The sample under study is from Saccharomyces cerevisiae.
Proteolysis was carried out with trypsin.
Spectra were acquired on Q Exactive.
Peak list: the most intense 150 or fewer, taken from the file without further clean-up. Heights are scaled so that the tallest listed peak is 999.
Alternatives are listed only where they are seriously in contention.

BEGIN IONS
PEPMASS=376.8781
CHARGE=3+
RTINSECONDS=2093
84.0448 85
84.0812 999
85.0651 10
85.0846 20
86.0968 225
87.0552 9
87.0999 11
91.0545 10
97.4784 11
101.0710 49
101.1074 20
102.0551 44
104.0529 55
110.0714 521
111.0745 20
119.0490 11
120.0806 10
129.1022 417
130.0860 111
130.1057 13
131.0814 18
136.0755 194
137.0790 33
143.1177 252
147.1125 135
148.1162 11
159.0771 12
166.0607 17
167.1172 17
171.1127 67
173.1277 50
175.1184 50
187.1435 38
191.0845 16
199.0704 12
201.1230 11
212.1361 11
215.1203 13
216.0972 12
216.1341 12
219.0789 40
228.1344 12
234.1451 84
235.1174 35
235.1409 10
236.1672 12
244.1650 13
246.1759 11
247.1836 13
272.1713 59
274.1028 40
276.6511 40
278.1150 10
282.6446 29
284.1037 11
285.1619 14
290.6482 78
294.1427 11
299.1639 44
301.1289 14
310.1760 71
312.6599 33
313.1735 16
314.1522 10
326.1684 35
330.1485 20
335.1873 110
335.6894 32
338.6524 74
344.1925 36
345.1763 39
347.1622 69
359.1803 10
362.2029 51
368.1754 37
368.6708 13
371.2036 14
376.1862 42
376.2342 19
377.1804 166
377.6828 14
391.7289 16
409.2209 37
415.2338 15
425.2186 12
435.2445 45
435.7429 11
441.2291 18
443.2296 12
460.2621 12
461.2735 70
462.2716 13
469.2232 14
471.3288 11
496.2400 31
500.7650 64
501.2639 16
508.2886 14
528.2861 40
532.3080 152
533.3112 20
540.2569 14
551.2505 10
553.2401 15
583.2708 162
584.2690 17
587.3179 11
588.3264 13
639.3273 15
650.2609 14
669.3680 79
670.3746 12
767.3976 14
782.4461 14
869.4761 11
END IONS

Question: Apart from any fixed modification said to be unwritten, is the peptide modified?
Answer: No reportable modification.

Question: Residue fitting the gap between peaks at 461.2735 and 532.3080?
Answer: The observed gap, 71.0345, agrees with the residue mass of alanine (A), 71.0371.

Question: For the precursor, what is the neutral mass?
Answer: M = (m/z − 1.00728) × 3 = 1127.612 Da.

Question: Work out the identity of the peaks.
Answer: imm Q-NH3 84.0448; imm K-NH3 84.0812; imm K-NH3 iso1 85.0846; imm L/I 86.0968; imm L/I iso1 87.0999; imm Q 101.0710; a1 101.1074; imm M 104.0529; imm H 110.0714; imm H iso1 111.0745; y1-H2O 129.1022; y1-NH3 130.0860; y1-H2O iso1 130.1057; y1 147.1125; y1 iso1 148.1162; y2-H2O 216.1341; y2 234.1451; b5-NH3(2+) 290.6482; b5(2+) 299.1639; b6-NH3(2+) 326.1684; b3-NH3 330.1485; y6(2+) 335.1873; y6(2+) iso1 335.6894; y3-H2O 344.1925; y3-NH3 345.1763; y3 362.2029; precursor-NH3(3+) 371.2036; y7(2+) 391.7289; internal SLHA 409.2209; y8(2+) 435.2445; y8(2+) iso1 435.7429; b4-NH3 443.2296; b4 460.2621; y4 461.2735; internal MSLH 469.2232; y9(2+) 500.7650; y9(2+) iso1 501.2639; y5 532.3080; y5 iso1 533.3112; y6 669.3680; y6 iso1 670.3746; y7 782.4461; y8 869.4761

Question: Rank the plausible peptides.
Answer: KMSLHAVQSK
Probability: 0.99

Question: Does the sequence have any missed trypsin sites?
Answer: 1, namely after K1.

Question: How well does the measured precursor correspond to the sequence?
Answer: Calculation gives m/z 376.8780, hence an error of +0.3 ppm.